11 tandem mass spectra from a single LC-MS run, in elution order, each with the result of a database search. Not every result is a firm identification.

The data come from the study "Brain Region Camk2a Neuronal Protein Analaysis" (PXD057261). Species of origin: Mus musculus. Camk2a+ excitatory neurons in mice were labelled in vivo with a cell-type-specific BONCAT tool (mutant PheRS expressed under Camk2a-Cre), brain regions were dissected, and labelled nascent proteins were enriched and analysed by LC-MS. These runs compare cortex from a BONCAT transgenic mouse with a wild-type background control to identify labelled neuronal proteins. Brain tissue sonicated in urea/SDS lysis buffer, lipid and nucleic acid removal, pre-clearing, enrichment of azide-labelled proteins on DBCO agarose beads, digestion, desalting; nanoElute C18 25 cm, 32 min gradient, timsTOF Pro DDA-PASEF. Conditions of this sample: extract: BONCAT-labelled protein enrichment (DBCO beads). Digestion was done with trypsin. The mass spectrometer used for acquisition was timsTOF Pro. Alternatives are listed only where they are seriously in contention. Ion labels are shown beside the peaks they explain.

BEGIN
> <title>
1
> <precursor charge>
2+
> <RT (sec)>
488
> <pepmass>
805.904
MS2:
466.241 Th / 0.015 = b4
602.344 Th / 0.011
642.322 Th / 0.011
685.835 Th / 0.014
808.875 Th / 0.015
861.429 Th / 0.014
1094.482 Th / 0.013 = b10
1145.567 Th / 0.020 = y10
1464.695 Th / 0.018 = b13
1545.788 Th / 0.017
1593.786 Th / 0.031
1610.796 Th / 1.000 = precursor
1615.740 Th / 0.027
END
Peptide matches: {"IQSHPESAEDLKEK": 0.60}

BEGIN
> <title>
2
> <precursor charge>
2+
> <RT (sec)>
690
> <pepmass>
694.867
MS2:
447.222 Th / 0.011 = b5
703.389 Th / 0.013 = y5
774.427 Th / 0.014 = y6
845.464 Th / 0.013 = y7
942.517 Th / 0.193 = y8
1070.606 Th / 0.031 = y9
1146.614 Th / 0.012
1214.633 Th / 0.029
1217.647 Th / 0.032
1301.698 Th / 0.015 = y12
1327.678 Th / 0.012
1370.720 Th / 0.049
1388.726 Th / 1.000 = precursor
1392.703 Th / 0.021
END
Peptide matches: {"SSGSKPAAQLTWR": 0.99}
Formula: C60H97N19O19

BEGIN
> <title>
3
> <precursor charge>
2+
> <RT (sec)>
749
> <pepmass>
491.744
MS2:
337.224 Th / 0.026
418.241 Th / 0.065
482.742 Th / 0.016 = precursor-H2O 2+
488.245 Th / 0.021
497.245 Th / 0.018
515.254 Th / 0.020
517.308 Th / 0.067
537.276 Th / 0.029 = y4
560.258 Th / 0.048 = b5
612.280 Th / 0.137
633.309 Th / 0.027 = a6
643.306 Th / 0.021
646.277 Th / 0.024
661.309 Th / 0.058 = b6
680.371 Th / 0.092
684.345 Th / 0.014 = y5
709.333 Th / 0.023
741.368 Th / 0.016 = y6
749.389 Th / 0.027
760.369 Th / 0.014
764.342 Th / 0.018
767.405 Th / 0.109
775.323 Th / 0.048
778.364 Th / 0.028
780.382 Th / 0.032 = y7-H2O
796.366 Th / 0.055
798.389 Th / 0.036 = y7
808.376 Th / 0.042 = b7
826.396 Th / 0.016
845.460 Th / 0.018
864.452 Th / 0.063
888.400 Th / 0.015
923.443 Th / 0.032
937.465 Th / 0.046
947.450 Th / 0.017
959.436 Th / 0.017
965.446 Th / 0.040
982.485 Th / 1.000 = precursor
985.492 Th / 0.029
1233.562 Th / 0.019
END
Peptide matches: {"[Formyl]-RGGFNTFR": 0.35}

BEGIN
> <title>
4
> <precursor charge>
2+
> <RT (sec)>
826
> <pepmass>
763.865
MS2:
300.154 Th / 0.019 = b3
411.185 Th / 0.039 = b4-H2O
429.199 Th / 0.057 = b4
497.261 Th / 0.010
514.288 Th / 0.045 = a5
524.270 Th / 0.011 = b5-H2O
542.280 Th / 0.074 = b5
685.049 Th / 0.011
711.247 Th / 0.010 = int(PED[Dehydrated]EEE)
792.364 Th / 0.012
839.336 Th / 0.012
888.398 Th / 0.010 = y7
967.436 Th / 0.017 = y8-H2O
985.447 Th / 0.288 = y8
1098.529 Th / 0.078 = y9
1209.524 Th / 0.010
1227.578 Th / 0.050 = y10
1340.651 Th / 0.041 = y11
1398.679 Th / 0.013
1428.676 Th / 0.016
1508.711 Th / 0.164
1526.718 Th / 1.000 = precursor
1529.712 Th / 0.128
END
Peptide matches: {"EGLELPED[Dehydrated]EEEKK": 0.15, "EGLELPEDEE[Dehydrated]EKK": 0.05, "EGLELPEDE[Dehydrated]EEKK": 0.05, "EGLELPEDEEE[Dehydrated]KK": 0.05}
Positional isomers that this scan does not fully resolve.

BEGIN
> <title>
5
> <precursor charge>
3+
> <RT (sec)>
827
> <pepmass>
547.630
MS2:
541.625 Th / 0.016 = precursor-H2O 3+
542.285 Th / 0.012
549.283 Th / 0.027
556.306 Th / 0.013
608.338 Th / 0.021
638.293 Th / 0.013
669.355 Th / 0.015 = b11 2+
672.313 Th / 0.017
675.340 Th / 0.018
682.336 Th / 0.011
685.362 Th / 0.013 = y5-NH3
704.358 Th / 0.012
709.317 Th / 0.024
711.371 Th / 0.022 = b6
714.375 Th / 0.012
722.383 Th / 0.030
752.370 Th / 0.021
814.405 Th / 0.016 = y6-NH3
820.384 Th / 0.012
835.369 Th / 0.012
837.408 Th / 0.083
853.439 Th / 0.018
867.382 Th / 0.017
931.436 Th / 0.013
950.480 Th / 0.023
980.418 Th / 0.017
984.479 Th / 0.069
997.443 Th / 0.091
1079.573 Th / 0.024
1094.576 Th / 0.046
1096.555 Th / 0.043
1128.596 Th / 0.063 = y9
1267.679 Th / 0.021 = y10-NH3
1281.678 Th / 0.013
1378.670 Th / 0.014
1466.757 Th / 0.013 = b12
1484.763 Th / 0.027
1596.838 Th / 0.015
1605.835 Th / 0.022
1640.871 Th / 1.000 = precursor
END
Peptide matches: {"[Formyl]-LSQRPTVEELRER": 0.35}

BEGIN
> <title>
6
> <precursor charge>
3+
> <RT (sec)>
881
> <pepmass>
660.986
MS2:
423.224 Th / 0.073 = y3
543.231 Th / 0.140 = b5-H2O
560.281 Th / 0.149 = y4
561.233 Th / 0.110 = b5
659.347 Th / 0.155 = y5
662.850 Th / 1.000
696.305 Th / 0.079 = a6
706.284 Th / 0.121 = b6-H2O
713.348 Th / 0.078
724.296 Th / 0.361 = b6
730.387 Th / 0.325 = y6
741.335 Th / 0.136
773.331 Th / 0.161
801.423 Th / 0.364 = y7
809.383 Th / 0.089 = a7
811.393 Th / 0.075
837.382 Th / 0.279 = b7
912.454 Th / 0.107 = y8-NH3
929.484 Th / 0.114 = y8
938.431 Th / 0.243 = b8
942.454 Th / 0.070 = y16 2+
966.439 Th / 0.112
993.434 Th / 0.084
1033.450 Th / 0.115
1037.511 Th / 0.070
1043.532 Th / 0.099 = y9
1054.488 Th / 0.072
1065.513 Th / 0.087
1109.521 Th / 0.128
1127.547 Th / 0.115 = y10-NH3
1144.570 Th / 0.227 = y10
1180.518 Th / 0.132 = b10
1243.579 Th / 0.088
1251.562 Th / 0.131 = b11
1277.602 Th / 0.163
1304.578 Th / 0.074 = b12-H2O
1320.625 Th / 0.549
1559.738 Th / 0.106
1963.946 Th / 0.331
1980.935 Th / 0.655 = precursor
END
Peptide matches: {"PTNM[Oxidation]TYITNQAAVHFEK": 0.98}
Formula: C87H133N23O28S

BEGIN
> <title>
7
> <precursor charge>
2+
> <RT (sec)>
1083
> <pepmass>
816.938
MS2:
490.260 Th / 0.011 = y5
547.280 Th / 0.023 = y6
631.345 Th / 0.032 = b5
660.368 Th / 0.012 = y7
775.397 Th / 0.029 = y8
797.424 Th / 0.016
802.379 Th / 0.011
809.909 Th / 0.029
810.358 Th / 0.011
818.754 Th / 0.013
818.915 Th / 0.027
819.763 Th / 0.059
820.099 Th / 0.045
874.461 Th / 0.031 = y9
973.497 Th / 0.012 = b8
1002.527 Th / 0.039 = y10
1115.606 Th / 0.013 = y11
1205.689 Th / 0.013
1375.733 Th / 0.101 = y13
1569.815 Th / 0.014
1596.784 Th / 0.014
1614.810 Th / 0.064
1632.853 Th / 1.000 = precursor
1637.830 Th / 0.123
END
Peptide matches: {"[Formyl]-TKPYIQVDIGGGQTK": 0.85}
Formula: C72H117N19O24

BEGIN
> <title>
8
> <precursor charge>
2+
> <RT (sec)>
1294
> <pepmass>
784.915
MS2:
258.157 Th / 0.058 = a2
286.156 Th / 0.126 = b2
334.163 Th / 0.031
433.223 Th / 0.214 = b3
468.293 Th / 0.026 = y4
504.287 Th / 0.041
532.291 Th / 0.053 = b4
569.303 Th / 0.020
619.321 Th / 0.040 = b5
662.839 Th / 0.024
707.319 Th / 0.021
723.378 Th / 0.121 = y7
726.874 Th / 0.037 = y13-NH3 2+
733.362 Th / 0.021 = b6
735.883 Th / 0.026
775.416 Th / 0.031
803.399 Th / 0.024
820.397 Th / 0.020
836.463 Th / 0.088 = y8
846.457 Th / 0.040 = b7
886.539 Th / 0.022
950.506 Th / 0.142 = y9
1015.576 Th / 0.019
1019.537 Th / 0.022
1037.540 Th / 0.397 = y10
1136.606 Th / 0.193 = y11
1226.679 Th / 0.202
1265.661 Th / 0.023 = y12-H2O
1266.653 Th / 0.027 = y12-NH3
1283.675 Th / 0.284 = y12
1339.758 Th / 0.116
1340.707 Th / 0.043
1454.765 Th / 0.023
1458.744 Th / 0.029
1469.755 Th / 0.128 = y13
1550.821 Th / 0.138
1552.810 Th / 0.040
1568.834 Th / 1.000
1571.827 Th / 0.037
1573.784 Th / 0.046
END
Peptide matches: {"VWFVSNIDGT[Dehydrated]HIAK": 0.45, "VWFVSNID[Dehydrated]GTHIAK": 0.40}
Positional isomers that this scan does not fully resolve.

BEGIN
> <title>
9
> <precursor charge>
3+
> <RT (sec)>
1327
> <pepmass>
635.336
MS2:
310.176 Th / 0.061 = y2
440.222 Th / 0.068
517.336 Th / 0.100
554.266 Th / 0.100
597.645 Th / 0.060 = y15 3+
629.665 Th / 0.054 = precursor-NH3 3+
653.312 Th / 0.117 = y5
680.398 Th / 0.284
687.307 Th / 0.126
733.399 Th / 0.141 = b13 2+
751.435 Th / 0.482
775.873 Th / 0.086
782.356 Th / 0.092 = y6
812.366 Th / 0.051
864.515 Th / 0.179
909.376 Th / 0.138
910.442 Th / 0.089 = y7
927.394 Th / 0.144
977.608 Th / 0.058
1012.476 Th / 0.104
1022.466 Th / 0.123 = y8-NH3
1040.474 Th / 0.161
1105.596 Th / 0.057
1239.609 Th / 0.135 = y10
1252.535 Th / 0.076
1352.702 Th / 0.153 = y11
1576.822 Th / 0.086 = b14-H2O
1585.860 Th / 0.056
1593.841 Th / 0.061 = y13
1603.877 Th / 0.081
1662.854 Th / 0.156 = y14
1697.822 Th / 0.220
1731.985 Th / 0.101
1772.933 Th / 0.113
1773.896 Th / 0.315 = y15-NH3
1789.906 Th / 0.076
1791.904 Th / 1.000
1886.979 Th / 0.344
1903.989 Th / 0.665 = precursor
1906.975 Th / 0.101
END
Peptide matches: {"LQS[Dehydrated]QLLSIEKEVDEYK": 0.85}
Formula: C85H138N20O29

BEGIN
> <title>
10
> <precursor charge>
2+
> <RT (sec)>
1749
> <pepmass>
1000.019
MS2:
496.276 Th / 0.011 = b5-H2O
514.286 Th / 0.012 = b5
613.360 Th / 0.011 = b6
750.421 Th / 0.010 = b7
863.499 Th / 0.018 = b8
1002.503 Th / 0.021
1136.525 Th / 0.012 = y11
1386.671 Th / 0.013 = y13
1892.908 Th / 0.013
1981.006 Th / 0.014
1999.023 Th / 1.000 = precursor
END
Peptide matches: {"[Formyl]-LASTLVHLGEYQAAVDGAR": 0.35}

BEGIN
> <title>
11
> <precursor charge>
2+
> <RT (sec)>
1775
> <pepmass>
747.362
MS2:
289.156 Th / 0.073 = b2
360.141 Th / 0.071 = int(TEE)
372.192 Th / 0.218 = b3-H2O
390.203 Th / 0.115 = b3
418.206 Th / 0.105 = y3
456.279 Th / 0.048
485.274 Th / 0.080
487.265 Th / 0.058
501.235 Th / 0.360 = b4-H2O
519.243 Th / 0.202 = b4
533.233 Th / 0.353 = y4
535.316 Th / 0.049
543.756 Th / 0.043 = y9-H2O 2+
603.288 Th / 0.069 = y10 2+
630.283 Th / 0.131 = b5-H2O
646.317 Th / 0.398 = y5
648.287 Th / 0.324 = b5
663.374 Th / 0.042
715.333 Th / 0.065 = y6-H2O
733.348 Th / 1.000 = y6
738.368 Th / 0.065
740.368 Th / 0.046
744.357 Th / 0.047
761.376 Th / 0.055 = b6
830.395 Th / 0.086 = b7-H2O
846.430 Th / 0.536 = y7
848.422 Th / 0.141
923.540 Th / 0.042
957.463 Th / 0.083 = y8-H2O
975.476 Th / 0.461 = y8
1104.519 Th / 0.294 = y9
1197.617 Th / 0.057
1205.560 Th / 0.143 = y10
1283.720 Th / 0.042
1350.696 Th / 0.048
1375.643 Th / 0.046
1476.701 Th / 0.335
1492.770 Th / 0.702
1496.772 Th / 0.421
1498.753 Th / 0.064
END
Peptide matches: {"[Formyl]-FLTEELSLDQDR": 0.80}